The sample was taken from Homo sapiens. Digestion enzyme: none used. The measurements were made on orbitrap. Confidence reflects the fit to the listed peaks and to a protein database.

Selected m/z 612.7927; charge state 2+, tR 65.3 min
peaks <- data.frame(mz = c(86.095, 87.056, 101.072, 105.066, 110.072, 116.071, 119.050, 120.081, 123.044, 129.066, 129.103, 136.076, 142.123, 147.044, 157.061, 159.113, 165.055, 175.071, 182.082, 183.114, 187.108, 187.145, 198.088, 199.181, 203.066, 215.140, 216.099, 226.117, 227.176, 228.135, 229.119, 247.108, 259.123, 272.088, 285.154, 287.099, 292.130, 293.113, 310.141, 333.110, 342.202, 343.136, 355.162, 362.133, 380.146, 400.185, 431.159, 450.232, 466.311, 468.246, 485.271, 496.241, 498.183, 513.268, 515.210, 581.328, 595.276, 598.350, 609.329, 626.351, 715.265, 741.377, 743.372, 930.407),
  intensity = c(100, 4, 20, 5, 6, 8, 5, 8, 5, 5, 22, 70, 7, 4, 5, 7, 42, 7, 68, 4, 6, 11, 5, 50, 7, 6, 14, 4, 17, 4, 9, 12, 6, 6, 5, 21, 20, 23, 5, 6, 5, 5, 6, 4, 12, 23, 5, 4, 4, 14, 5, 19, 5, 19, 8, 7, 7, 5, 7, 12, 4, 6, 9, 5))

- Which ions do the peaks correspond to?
  Imm-L/I at 86.095, Imm-Y at 136.076, y1 at 182.082, a2 at 199.181, y2-NH3 at 293.113, LDGN internal at 400.185, DGN internal at 287.099, Imm-Q at 101.072, y2-H2O at 292.130, b5 at 513.268, b5-NH3 at 496.241, b2 at 227.176, SQ internal at 216.099, y3-NH3 at 380.146, b6 at 626.351, LD internal at 229.119, b6-NH3 at 609.329, DS internal at 203.066, SS internal at 175.071, b7 at 741.377, SQ-H2O internal at 198.088, b3 at 342.202, a5 at 485.271, GNI internal at 285.154, y2 at 310.141, SS-H2O internal at 157.061, Imm-N at 87.056, NI internal at 228.135

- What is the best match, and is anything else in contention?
  #1 LLDGNIDSSQY (0.99)

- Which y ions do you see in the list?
  y1 and y2.

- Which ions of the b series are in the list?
  b2, b3, b5, b6 and b7.